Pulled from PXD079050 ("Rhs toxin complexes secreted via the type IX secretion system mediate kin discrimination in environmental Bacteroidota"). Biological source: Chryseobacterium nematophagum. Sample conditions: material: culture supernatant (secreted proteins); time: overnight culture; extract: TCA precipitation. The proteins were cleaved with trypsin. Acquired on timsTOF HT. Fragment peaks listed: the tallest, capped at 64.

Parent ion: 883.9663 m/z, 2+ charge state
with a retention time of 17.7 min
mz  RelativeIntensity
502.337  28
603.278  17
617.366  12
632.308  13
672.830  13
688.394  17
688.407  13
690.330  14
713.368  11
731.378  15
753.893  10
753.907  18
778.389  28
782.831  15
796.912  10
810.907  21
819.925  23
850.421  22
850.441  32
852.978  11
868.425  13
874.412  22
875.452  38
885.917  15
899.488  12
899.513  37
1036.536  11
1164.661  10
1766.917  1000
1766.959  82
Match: VLTC(cam)EKHPNADKLNK
Match confidence: firm
Modifications: carbamidomethylation on C4 | Calculated monoisotopic mass: 1765.9145 Da | Precursor mass error: +2.0 ppm | Bonds covered: 8 of 14 | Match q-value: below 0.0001 | Order taken from the database: V1-E5, P8-N9, K12-L13
Peak identities: {"502.337": "y4", "603.278": "b5", "617.366": "y5", "688.394": "y6", "713.368": "b6-H2O", "731.378": "b6", "753.893": "b13++", "810.907": "b14++", "850.421": "b7-H2O", "868.425": "b7", "875.452": "parent-NH3++", "899.488": "y8", "1036.536": "y9", "1164.661": "y10", "1766.917": "parent"}